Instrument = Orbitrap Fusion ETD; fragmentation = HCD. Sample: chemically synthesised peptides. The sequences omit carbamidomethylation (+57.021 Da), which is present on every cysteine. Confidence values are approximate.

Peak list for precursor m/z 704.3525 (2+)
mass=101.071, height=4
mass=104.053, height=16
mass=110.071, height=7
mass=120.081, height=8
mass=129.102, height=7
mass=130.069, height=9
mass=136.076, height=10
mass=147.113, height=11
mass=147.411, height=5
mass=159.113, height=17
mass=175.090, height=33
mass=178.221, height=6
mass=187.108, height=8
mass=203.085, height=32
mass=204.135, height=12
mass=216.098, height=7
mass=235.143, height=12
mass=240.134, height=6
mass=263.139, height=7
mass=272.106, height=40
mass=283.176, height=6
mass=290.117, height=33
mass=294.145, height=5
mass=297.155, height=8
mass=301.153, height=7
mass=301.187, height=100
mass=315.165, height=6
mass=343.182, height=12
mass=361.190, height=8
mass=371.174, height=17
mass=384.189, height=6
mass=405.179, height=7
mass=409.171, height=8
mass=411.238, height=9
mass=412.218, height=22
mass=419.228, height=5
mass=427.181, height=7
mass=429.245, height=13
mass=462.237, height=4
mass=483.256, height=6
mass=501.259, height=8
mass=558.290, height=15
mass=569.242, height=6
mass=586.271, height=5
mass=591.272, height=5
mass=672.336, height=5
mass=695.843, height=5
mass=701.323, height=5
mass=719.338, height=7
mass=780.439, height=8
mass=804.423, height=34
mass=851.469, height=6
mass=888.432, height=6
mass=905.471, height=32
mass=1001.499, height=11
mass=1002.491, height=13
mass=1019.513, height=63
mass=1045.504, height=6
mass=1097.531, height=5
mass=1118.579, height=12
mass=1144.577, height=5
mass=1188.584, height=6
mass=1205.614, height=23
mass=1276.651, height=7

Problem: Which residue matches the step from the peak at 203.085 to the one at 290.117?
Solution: The gap amounts to 87.032; the matching residue is serine (S) at residue mass 87.032.

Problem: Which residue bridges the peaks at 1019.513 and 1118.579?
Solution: Subtraction gives 99.066, which matches the residue mass of valine (V) (99.068).

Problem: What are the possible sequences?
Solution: MASVNTVFEQPGK [99%]

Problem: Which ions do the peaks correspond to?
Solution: y_1 = 147.113, y_2 = 204.135, y_3 = 301.187, y_4 = 429.245, y_5 = 558.290, y_7 = 804.423, y_8 = 905.471, y_9 = 1019.513, y_10 = 1118.579, y_11 = 1205.614, y_12 = 1276.651, b_2 = 203.085, b_3 = 290.117, y_1-H2O = 129.102, y_2-NH3 = 187.108, y_3-H2O = 283.176, y_4-H2O = 411.238, y_4-NH3 = 412.218, y_9-H2O = 1001.499, y_9-NH3 = 1002.491, y_9-H2O++ = 501.259, y_11-NH3 = 1188.584, b_3-H2O = 272.106, b_4-H2O = 371.174, a_2 = 175.090, parent-NH3++ = 695.843, NT internal = 216.098, VNT-H2O internal = 297.155, SVN internal = 301.153, VNT internal = 315.165, FEQ internal = 405.179, NTVF internal = 462.237, Imm-Q = 101.071, Imm-M = 104.053, Imm-F = 120.081

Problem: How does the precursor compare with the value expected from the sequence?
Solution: The calculated m/z equals 704.3505; accordingly, the error equals +2.9 ppm.

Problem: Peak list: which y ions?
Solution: y1, y2, y3, y4, y5, y7, y8, y9, y10, y11 and y12.

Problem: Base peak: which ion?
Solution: The signal at m/z 301.187 is annotated y_3: the last 3 residues (PGK), charge 1+.

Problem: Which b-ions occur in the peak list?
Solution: b2 and b3.